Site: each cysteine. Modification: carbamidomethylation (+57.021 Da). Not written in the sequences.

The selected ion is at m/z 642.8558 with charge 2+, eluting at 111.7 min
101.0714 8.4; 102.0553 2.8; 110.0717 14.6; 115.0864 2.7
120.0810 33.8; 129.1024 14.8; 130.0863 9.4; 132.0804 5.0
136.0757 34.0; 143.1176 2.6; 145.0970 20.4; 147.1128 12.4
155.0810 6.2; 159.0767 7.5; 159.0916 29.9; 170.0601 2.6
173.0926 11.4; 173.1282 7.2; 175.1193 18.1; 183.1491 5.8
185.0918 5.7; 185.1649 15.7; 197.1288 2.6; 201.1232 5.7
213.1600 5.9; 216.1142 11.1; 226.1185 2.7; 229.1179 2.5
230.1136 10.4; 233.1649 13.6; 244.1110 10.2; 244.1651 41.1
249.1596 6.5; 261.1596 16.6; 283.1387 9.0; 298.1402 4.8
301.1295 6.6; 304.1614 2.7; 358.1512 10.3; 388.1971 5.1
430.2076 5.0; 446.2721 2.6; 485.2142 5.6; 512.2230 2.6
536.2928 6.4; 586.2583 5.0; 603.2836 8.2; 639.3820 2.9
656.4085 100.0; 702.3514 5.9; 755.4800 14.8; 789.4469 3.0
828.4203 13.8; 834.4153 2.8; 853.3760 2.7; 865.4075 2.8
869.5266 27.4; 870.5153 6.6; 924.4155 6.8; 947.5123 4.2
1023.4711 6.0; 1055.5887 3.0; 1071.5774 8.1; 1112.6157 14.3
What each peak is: y_1 175.1193, y_4 446.2721, y_6 656.4085, y_7 755.4800, y_8 869.5266, y_9 1055.5887, y_10 1112.6157, b_2 173.0926, b_3 230.1136, y_6-NH3 639.3820, b_2-H2O 155.0810, b_5-H2O 512.2230, a_2 145.0970, int. GWN 358.1512, imm W 159.0916
Top candidate: TAGWNVPIGTLR (confidence 0.99)
PTMs: none; Theoretical neutral mass: 1283.6986 Da; Explained intensity: 39%; Bonds covered: 7 of 11; Protein match: Lactotransferrin (LTF, P02788); Position in protein: 141-152; Protein's organism: Homo sapiens

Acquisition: This sample is of Homo sapiens origin. Label-free proteomic comparison of the two craniopharyngioma subtypes, adamantinomatous (ACP) and papillary (PCP), using frozen tumor tissue. Six ACP and six PCP tumors were each analysed by single-run LC-MS/MS to find subtype-associated protein changes. Sample conditions: material: tumor tissue; clinical group: papillary craniopharyngioma. Digestion of the proteins employed trypsin. Run on Q Exactive Plus, fragmented with HCD.